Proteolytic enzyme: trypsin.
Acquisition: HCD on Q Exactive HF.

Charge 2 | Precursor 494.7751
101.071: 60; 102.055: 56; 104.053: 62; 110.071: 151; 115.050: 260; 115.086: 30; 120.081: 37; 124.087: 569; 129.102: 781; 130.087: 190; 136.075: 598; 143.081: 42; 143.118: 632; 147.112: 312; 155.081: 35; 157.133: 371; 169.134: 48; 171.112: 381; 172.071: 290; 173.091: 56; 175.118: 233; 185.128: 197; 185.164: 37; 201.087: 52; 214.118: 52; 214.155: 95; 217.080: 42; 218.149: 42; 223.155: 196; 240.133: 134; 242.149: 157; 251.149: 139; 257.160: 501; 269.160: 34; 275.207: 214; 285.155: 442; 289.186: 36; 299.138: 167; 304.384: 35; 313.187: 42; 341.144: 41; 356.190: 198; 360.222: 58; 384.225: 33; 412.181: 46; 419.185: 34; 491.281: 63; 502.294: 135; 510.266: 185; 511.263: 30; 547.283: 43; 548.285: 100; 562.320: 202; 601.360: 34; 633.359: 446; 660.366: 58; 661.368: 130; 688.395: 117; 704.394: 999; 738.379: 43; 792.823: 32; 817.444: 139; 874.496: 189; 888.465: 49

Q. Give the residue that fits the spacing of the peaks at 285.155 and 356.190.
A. gap=71.035; residue=alanine (A); residue mass=71.037

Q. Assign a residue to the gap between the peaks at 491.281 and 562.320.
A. That is a gap of 71.039, so it matches alanine (A) (residue mass 71.037).

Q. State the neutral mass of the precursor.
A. Computed: 987.536 Da. Method: (m/z − 1.00728) × 2.

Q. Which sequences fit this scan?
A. [+43.0058]-AGIAAASEKK
Reliability: probable, 85%

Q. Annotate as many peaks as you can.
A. 147.112 is y1; 275.207 is y2; 491.281 is y4; 562.320 is y5; 633.359 is y6; 704.394 is y7; 874.496 is y9; 115.050 is b1; 172.071 is b2; 285.155 is b3; 356.190 is b4; 129.102 is y1-18; 130.087 is y1-17; 257.160 is a3; 214.118 is internal AAA; 242.149 is internal GIA; 313.187 is internal GIAA; 102.055 is imm. E

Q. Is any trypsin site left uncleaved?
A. Yes, 1; the enzyme did not cut after K9.

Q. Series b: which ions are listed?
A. b1, b2, b3 and b4.

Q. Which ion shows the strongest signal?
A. mz=704.394; ion=y7; description=the last 7 residues (AAASEKK), charge 1+

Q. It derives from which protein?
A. Uncharacterized protein (PCOR1329_LOCUS8920, A0ABN9QCE0, Prorocentrum cordatum), residues 266 to 275; number of other genes with the same peptide: 1.